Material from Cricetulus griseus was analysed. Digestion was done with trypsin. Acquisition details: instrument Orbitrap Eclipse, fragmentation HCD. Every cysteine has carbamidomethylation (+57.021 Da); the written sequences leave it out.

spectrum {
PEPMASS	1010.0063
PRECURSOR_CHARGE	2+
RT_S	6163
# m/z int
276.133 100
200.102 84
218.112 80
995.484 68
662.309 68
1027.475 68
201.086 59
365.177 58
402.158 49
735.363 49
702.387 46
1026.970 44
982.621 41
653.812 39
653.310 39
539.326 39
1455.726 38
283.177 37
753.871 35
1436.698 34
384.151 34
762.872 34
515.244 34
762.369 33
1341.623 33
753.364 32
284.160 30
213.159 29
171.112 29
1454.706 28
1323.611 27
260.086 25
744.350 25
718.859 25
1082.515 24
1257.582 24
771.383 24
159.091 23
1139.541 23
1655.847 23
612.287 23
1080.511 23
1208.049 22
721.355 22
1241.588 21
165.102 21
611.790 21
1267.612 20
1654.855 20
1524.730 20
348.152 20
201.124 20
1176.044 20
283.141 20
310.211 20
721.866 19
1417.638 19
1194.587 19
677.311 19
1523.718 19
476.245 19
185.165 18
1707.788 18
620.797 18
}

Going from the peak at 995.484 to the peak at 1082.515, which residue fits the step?
The interval measures 87.031 and matches serine (S), residue mass 87.032.

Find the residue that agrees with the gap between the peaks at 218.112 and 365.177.
For a gap of 147.065, the match is phenylalanine (F), with residue mass 147.068.

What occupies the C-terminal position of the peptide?
Alanine, i.e. A.

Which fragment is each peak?
171.11 b2; 200.10 y2-H2O; 201.09 y2-NH3; 201.12 internal VT; 218.11 y2; 276.13 internal FQ; 348.15 y3-NH3; 365.18 y3; 611.79 b12-H2O^2; 612.29 b12-NH3^2; 620.80 b12^2; 662.31 b13-H2O^2; 718.86 b14-H2O^2; 735.36 b7; 762.37 b15-H2O^2; 762.87 b15-NH3^2; 771.38 b15^2; 995.48 b9; 1082.52 b10; 1139.54 b11; 1267.61 y12-NH3; 1323.61 b13-H2O; 1341.62 b13; 1436.70 b14-H2O; 1454.71 b14; 1523.72 b15-H2O; 1524.73 b15-NH3; 1654.86 b16; 1655.85 b16 iso1

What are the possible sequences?
AVTGYKDPYSGTTISLFQA (confidence 99%)

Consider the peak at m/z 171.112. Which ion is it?
The signal at m/z 171.112 is annotated b2: the first 2 residues (AV), charge 1+.

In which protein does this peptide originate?
Plectin (PLEC, Q9JI55), residues 3358 to 3376; the same sequence is also encoded elsewhere (other genes: 2).

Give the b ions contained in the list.
b2, b7, b9, b10, b11, b12, b13, b14, b15 and b16.